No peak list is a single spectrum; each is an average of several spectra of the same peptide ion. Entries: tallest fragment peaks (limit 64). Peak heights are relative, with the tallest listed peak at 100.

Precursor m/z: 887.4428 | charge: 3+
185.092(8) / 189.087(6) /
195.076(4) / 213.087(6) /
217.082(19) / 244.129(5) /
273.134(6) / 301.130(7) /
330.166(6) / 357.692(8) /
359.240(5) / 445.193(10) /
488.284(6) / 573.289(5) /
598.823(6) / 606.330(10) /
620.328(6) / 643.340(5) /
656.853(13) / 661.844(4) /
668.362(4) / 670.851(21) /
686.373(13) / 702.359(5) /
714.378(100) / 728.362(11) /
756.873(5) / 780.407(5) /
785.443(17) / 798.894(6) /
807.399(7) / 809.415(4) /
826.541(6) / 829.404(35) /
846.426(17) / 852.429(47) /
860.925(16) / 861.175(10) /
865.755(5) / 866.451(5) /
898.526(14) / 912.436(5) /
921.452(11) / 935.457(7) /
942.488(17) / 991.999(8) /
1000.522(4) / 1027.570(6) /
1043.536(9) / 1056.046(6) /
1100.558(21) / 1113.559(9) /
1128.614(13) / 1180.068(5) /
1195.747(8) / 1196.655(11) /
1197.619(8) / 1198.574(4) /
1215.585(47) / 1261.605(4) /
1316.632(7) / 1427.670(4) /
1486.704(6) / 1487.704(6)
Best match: NADTKLPN[Deamidated]GANYGFPVSTMHIVANK
Chance of being right: 55%
Other candidates: n/a
Fragment ions: 1000.522 = y9+; 1196.655 = y11+; 598.823 = y11++; 643.340 = b6+; 912.436 = b9+; 244.129 = y2-NH3+

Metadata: Source species: Escherichia coli. Method used for fragmentation: HCD.